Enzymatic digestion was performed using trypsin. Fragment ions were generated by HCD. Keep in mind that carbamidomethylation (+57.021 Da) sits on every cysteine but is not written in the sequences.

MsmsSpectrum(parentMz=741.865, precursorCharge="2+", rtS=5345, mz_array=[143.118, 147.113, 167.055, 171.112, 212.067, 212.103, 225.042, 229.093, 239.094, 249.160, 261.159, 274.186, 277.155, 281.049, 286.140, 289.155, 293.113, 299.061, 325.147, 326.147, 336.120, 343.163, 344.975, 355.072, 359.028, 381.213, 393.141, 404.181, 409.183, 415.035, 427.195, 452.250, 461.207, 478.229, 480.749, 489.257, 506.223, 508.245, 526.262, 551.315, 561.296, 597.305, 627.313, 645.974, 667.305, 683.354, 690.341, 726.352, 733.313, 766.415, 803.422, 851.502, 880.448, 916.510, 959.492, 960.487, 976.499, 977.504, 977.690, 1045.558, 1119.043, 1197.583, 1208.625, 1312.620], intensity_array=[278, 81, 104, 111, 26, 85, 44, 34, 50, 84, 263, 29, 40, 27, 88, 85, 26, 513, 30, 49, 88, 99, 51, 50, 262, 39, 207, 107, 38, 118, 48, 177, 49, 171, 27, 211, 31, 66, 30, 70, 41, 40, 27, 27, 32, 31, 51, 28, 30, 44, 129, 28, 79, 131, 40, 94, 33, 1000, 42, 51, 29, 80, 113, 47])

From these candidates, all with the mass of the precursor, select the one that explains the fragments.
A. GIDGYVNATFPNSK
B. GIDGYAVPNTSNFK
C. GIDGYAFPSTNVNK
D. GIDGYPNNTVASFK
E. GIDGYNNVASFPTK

Final answer: D, GIDGYPNNTVASFK. In terms of matched b and y ions, the counts are 9 for A, 9 for B, 10 for C, 14 for D and 9 for E.

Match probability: 0.99
Peak annotations: a(2) (143.118) | y(1) (147.113) | b(2) (171.112) | int PN (212.103) | int NN (229.093) | y(2)-NH3 (277.155) | b(3) (286.140) | b(4)-H2O (325.147) | int PNN (326.147) | int DGY (336.120) | b(4) (343.163) | y(3) (381.213) | int PNNT (427.195) | y(4) (452.250) | a(5) (478.229) | y(9)-NH3(2+) (480.749) | y(9)(2+) (489.257) | b(5) (506.223) | int PNNTV (526.262) | y(5) (551.315) | y(7) (766.415) | y(8) (880.448) | y(9)-H2O (959.492) | y(9)-NH3 (960.487) | y(9) (977.504) | y(11) (1197.583) | y(12) (1312.620)